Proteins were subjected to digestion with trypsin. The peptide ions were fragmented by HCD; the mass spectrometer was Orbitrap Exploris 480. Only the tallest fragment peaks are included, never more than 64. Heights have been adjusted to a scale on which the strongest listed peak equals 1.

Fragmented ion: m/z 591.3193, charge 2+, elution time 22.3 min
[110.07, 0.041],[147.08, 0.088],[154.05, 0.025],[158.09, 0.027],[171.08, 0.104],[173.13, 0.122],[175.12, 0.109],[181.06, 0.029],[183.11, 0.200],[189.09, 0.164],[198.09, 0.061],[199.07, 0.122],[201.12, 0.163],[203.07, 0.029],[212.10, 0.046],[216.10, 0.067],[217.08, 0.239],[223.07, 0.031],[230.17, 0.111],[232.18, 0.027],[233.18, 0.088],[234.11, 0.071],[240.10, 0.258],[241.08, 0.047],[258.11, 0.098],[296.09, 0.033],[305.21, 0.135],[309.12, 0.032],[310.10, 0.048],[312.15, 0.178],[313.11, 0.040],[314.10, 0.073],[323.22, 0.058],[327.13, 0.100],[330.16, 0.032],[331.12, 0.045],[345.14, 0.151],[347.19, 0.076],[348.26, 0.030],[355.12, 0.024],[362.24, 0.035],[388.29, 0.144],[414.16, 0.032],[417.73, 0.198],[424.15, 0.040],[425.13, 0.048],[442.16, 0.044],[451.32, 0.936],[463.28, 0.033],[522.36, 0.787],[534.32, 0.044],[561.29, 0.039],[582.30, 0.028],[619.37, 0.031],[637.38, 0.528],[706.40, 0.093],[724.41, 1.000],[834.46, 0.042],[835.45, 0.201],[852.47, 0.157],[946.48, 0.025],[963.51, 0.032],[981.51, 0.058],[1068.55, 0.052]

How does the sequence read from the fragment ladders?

The neutral mass of the precursor (m/z 591.3193, 2+) is 1180.624 Da.

Starting from water plus a proton (19.018), the y series reads from the C-terminus:
y1 451.32: +432.30 = K(+304.21)
y2 522.36: +71.04 = A
y3 637.38: +115.02 = D
y4 724.41: +87.03 = S
y5 852.47: +128.06 = Q
y6 981.51: +129.04 = E
y7 1068.55: +87.04 = S
Last y -> MH+ (whole peptide): 113.08 = L/I

The b-ion series, read from the N-terminus, with a start of 1.007 (one proton):
b2 201.12: +200.11 = perhaps L/I + S, or T + V (order unknown)
b3 330.16: +129.04 = E

The peptide assignment is ISEQSDAK[+304.2071], for which the calculated mass is 1180.626 Da. The masses do not tell L from I, so that choice is not read from the ladders.

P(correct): 99%
Labelled peaks: y1 = 451.32, y2 = 522.36, y3 = 637.38, y4 = 724.41, y5 = 852.47, y6 = 981.51, y7 = 1068.55, b2 = 201.12, b3 = 330.16, y3-H2O = 619.37, y4-H2O = 706.40, y5-H2O = 834.46, y5-NH3 = 835.45, y5-H2O^2 = 417.73, y6-H2O = 963.51, b2-H2O = 183.11, b3-H2O = 312.15, a2 = 173.13, internal-SE-CO = 189.09, internal-QS-H2O = 198.09, internal-SE-H2O = 199.07, internal-SD = 203.07, internal-QS = 216.10, internal-SE = 217.08, internal-EQ-H2O = 240.10, internal-EQ = 258.11, internal-QSD-H2O = 313.11, internal-SEQ-H2O = 327.13, internal-QSD = 331.12, internal-SEQ = 345.14, cleaved tag = 305.21